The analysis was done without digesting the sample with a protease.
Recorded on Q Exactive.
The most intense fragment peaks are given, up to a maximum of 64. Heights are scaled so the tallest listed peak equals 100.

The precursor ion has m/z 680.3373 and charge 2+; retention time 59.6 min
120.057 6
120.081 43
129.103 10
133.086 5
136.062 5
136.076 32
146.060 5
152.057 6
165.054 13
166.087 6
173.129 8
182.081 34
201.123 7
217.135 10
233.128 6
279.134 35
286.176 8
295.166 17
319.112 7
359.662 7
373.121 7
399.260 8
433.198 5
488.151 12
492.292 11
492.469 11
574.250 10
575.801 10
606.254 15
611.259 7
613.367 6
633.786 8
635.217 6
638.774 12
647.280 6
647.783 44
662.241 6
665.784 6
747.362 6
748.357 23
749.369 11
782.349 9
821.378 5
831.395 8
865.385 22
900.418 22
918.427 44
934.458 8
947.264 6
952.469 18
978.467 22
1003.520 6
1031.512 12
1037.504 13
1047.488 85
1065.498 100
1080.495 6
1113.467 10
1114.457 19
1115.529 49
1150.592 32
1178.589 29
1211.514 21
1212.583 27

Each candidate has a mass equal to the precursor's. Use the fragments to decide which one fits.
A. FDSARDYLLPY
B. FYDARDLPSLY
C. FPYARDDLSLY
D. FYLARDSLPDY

Answer: C
b and y ion matches: 4 for A, 6 for B, 10 for C and 4 for D.

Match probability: 99%
Fragment annotation: 1065.498 -> b9, 1047.488 -> b9-H2O, 1115.529 -> y9, 120.081 -> immonium F, 182.081 -> y1, 136.076 -> immonium Y, 1150.592 -> a10, 1178.589 -> b10, 1212.583 -> y10, 978.467 -> b8, 865.385 -> b7, 952.469 -> y8, 295.166 -> y2, 1037.504 -> a9, 217.135 -> a2, 934.458 -> y8-H2O, 173.129 -> LS-CO internal, 201.123 -> LS internal, 433.198 -> b7(2+)